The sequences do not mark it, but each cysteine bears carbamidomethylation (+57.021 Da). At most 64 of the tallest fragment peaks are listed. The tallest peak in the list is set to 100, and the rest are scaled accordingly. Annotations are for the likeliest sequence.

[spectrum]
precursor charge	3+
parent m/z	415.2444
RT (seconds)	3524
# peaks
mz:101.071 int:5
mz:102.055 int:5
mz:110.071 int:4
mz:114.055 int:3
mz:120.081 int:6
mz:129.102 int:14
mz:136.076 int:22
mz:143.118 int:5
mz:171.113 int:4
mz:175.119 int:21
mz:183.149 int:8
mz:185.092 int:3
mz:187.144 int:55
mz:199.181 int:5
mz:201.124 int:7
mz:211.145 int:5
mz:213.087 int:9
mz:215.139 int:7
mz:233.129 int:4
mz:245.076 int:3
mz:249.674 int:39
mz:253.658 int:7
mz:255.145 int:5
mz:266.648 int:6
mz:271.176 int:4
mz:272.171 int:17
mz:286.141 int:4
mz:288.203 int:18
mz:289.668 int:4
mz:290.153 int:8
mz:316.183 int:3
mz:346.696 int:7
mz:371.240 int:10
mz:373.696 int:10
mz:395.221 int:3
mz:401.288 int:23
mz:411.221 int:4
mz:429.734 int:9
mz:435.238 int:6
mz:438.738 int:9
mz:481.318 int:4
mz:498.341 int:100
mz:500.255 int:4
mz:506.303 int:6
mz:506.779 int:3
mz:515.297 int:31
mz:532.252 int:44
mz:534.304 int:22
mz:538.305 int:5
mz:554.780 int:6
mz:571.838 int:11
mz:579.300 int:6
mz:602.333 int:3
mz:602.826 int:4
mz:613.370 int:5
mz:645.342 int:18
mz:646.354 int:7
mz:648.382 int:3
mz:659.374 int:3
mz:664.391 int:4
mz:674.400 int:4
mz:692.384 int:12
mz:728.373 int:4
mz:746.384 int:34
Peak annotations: 136.076 -> imm(Y) | 175.119 -> y1 | 183.149 -> PL-28 internal | 185.092 -> PD-28 internal | 187.144 -> a2 | 211.145 -> PL internal | 213.087 -> PD internal | 215.139 -> b2 | 249.674 -> y4^2+ | 271.176 -> y2-17 | 288.203 -> y2 | 316.183 -> b5^2+ | 371.240 -> b3 | 373.696 -> b6^2+ | 401.288 -> y3 | 481.318 -> y4-17 | 498.341 -> y4 | 506.779 -> y8-17^2+ | 515.297 -> y8^2+ | 532.252 -> RYPD internal | 534.304 -> b4 | 571.838 -> y9^2+ | 613.370 -> y5 | 728.373 -> b6-18 | 746.384 -> b6
Rank 1: TIRYPDPLIR
Confidence in the match: confident, 99%
Mods: none
Matched intensity: 68%
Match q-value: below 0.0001
Observed mass: 1242.711 Da
Order not shown by the fragments: none

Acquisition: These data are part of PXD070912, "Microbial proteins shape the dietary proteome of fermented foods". Conditions of this sample: material: tempeh; extract: SDS lysate, S-Trap tryptic peptides. Proteins were subjected to digestion with trypsin. The spectra come from Orbitrap Exploris 480, and fragmentation was by HCD.